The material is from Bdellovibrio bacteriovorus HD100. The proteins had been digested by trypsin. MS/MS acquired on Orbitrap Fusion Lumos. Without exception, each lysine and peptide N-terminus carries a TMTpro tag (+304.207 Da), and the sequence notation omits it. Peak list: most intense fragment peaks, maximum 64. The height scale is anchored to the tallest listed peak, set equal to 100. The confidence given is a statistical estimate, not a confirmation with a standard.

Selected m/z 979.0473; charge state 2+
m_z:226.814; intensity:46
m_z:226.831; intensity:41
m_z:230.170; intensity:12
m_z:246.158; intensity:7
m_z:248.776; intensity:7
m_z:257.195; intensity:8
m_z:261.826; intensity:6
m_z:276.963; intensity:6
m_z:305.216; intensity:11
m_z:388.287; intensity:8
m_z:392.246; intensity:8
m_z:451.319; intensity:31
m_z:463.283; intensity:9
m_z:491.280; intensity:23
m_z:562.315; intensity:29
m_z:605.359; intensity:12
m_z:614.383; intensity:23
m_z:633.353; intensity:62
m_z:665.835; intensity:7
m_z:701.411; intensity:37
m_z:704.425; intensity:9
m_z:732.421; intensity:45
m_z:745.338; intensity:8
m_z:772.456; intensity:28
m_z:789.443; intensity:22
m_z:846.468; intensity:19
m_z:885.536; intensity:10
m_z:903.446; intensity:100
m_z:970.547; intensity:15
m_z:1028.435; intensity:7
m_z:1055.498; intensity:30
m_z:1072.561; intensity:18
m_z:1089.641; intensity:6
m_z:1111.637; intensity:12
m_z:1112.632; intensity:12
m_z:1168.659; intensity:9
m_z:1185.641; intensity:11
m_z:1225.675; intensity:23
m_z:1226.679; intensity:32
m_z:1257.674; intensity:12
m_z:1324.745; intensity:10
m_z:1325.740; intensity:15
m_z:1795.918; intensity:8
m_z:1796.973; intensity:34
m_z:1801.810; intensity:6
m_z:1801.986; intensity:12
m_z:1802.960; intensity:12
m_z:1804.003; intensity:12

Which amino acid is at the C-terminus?
The residue is lysine (K).

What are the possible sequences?
GEAAVGGPEIASYK [high, 99%]

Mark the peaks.
451.32 → y1
614.38 → y2
701.41 → y3
772.46 → y4
885.54 → y5
1111.64 → y7
1168.66 → y8
1225.68 → y9
1324.75 → y10
491.28 → b2
562.32 → b3
633.35 → b4
732.42 → b5
789.44 → b6
846.47 → b7
1072.56 → b9
1185.64 → b10
463.28 → a2
605.36 → a4
704.43 → a5
305.22 → intact tag
1112.63 → y7 isotope
1226.68 → y9 isotope
1325.74 → y10 isotope

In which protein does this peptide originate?
Uncharacterized protein (Bd0868, Q6MPI5), residues 121 to 134.

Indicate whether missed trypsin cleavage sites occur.
It has none.

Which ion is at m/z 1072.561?
The ion observed at m/z 1072.561 is b9. It represents the first 9 residues (GEAAVGGPE), charge 1+.